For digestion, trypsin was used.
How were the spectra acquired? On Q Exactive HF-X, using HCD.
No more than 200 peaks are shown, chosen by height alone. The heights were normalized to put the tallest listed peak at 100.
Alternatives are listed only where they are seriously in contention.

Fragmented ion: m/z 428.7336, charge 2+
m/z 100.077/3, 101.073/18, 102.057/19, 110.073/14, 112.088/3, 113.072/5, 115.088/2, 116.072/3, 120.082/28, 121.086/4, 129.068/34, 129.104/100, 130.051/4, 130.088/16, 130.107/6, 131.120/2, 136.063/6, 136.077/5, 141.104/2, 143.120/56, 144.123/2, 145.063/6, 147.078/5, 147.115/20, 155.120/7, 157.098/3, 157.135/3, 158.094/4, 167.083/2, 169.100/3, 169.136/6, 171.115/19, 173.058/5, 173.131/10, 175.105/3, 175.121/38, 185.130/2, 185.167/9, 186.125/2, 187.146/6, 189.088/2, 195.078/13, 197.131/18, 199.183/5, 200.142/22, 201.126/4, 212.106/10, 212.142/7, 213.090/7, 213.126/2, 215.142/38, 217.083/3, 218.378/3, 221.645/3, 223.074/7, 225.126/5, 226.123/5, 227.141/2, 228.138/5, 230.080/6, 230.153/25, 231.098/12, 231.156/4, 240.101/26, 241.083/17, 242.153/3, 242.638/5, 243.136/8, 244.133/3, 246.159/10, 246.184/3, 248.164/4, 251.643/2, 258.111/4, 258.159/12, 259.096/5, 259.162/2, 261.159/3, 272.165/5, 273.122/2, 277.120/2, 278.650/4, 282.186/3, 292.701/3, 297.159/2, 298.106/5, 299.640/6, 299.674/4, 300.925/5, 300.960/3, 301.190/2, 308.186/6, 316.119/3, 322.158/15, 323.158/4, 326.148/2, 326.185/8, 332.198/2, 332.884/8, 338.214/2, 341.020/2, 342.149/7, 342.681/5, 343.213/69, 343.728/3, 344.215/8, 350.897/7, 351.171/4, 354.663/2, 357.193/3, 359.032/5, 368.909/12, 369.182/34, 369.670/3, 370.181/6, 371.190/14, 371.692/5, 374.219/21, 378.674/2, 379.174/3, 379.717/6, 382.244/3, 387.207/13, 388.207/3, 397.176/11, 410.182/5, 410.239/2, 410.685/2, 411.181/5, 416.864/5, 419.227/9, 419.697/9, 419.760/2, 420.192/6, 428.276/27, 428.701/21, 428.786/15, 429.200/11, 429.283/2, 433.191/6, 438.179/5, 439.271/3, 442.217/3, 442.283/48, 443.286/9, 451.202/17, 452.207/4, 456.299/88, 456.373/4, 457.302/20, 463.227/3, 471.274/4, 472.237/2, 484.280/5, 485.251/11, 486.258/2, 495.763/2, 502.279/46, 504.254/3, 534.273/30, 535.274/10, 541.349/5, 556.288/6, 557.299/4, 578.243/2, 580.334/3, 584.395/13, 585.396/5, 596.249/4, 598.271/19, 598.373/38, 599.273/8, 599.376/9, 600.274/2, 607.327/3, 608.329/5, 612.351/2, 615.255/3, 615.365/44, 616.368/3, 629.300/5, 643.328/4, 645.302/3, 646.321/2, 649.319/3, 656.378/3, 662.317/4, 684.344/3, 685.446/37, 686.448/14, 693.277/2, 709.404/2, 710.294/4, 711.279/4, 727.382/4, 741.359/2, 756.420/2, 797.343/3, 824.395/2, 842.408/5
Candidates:
1) EEGVVPAR - 0.99
Formula: C36H61N11O13
Monoisotopic mass: 855.4450 Da
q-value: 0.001
From protein: 30S ribosomal protein S1 (rpsA, A0AB35G0T7)
Residues: 46-53
Residues whose order the peaks leave open: none
Peak labels:
- y1, 175.121
- y2, 246.159
- y3, 343.213
- y4, 442.283
- y4++, 221.645
- y5, 541.349
- y6, 598.373
- b2, 259.096
- b3, 316.119
- y1-NH3, 158.094
- y3-NH3, 326.185
- y7-H2O, 709.404
- b2-H2O, 241.083
- b3-H2O, 298.106
- b4-H2O, 397.176
- a1, 102.057
- a2, 231.098
- imm R-NH3, 112.088
- y3 isotope, 344.215
- y4 isotope, 443.286
- y6 isotope, 599.376